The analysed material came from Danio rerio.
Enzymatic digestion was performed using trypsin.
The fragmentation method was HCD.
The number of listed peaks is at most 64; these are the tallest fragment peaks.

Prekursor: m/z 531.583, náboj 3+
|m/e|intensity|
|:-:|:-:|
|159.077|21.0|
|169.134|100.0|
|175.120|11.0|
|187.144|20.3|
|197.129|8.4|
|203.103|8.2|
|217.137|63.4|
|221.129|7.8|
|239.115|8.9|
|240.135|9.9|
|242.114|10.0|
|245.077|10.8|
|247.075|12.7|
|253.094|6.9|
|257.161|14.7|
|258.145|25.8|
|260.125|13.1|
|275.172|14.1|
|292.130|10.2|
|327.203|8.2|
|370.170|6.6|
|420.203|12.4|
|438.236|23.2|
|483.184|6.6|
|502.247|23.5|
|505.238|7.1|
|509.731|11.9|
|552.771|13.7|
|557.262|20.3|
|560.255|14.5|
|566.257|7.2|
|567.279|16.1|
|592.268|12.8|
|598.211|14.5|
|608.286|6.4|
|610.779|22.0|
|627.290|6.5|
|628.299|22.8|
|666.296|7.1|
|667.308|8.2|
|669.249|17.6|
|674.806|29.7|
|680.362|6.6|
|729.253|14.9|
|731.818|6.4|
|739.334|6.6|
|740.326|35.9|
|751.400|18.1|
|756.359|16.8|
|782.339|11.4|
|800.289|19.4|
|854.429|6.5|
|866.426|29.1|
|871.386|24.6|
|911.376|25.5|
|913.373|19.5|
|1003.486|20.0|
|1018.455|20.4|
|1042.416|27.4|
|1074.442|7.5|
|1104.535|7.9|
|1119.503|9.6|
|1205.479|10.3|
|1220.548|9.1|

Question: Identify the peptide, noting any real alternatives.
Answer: IMDETHDAIEYQK
Match confidence: 99%
Next best: none

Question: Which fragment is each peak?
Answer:
ion	m/z
a2	217.137
y12++	740.326
y11++	674.806
y7	866.426
y2-NH3	258.145
y8++	502.247
y3	438.236
y8	1003.486
b8	913.373
y6	751.400
y4	567.279
y2-H2O	257.161
y2	275.172
y9++	552.771
y9	1104.535
y11-NH3++	666.296
y5	680.362
internal DETH	483.184
y10-H2O++	608.286
y12-NH3++	731.818

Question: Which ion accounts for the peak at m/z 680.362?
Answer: It is y5 at m/z 680.362: the last 5 residues (IEYQK), charge 1+.

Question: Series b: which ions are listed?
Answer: b8.

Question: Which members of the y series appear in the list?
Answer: y2, y3, y4, y5, y6, y7, y8, y9, y11 and y12.

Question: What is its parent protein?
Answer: Charged multivesicular body protein 6 (chmp6, Q503V0), residues 126 to 138.